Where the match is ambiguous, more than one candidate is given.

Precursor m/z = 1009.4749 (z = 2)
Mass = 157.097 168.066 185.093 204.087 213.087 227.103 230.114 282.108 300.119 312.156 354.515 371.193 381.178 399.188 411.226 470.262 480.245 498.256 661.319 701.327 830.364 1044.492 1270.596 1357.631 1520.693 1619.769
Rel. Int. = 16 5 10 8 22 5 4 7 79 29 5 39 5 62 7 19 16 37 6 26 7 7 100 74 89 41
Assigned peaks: 157.097 (a2); 185.093 (b2); 213.087 (PD internal); 227.103 (PE internal); 282.108 (b3-H2O); 300.119 (b3); 312.156 (PDV internal); 371.193 (a4); 381.178 (b4-H2O); 399.188 (b4); 411.226 (PDVV internal); 470.262 (a5); 480.245 (b5-H2O); 498.256 (b5); 661.319 (b6); 701.327 (y5); 830.364 (y6); 1044.492 (y8); 1270.596 (y10); 1357.631 (y11); 1520.693 (y12); 1619.769 (y13)
Candidate sequences:
#1 SPDVVYSPETIEARYEY [0.99]
Calculated monoisotopic mass: 2016.9317 Da; Precursor mass error: +1.8 ppm; Share of listed intensity explained: 97%; Bond coverage: 9 of 16; Order not shown by the fragments: S1-P2, P8-E9, T10-I11, A13-Y17

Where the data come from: Digestion: none; peptides measured without protease treatment. Mass spectrometer: Q Exactive.